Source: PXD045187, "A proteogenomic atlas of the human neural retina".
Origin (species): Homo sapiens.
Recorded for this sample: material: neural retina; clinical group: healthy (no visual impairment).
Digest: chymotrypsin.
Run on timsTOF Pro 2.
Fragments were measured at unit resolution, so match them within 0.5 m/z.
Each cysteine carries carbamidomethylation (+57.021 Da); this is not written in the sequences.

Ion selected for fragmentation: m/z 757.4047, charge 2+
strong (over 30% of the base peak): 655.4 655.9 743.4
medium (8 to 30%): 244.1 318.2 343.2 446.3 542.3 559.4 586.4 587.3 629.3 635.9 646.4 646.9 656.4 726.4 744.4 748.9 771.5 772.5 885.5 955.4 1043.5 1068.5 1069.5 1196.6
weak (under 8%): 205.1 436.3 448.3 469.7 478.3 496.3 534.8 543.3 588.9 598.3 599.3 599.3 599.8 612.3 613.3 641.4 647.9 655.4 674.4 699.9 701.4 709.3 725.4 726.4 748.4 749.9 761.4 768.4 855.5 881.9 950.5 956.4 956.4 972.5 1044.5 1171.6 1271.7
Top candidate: DQVKASNPDLKLW (confident, 99%)
Molecular formula: C68H108N18O21
Theoretical neutral mass: 1512.7936 Da
Source protein: SWI/SNF-related matrix-associated actin-dependent regulator of chromatin subfamily E member 1 (SMARCE1, Q969G3)
Location: 82-94
Measured neutral mass: 1512.795 Da
Explained peaks: 205.1 -> y1 | 318.2 -> y2 | 446.3 -> y3 | 559.4 -> y4 | 674.4 -> y5 | 771.5 -> y6 | 885.5 -> y7 | 972.5 -> y8 | 1043.5 -> y9 | 1171.6 -> y10 | 586.4 -> y10++ | 635.9 -> y11++ | 699.9 -> y12++ | 244.1 -> b2 | 343.2 -> b3 | 542.3 -> b5 | 629.3 -> b6 | 743.4 -> b7 | 955.4 -> b9 | 1068.5 -> b10 | 1196.6 -> b11 | 655.4 -> b12++ | 612.3 -> b6-NH3 | 725.4 -> b7-H2O | 726.4 -> b7-NH3 | 748.4 -> p-H2O++ | 543.3 -> b5 isotope | 744.4 -> b7 isotope | 956.4 -> b9 isotope | 1044.5 -> y9 isotope | 1069.5 -> b10 isotope